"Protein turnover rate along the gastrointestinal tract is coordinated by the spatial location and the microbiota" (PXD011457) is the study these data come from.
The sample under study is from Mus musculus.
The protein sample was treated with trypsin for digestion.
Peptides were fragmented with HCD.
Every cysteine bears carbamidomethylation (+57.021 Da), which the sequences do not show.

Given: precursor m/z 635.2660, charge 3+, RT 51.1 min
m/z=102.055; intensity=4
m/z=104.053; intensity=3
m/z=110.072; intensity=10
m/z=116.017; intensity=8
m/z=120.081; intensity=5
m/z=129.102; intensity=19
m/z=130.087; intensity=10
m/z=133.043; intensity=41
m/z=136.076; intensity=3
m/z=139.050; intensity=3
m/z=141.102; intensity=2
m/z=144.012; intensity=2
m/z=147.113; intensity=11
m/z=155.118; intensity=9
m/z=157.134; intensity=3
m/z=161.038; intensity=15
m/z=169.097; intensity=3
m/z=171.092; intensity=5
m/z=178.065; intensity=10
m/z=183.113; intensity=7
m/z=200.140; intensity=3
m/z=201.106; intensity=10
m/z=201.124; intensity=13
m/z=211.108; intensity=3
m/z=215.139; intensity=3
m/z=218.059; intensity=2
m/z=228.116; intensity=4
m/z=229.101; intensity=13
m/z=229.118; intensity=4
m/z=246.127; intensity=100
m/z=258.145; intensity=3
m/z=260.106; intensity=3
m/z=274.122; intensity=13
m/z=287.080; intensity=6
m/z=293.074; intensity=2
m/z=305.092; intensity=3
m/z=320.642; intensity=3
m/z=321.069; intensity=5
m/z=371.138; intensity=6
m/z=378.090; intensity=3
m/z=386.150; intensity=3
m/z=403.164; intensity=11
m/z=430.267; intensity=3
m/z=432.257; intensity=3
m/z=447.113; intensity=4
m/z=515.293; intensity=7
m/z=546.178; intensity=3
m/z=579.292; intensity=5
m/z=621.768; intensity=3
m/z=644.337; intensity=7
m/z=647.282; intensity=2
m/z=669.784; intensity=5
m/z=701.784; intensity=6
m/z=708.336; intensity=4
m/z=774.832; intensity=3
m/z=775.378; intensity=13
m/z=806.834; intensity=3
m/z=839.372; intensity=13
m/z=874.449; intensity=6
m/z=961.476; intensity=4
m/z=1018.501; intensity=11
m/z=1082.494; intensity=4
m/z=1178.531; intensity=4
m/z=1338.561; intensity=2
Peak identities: y1 +K at 147.11, y3 +RE at 432.26, y4 +M(ox) at 579.29, y5 +E at 708.34, y6 +M at 839.37, y9 +GSV at 1082.49, y10^2 +C at 621.77, y11^2 +C at 701.78, b2 +CI at 274.12, b3 +E at 403.16, y1-H2O at 129.10, y1-NH3 at 130.09, y2-H2O at 258.15, y4-CH4SO at 515.29, y5-CH4SO at 644.34, y6-CH4SO at 775.38, y7-CH4SO at 874.45, y8-CH4SO at 961.48, y9-CH4SO at 1018.50, y10-CH4SO at 1178.53, y11-CH4SO at 1338.56, y11-CH4SO^2 at 669.78, y13-H2O^2 at 806.83, a1 at 133.04, a2 at 246.13, int EV-CO at 201.12, int EV-H2O at 211.11, int CG at 218.06, int EV at 229.12, int VC at 260.11, int CGS-H2O at 287.08, int CC-CO at 293.07, int CGS at 305.09, int CC at 321.07, int CCG at 378.09, imm E at 102.06, imm M at 104.05
Potential peptides:
* CIEVCCGSVMEM(ox)REK | 99%
Mods: oxidation on M12
Error: -0.2 ppm
Intensity explained: 71%
Source protein: Sodium/potassium-transporting ATPase subunit alpha-1 (Atp1a1, Q8VDN2)
Order taken from the database: C1-I2, G7-V9, R13-E14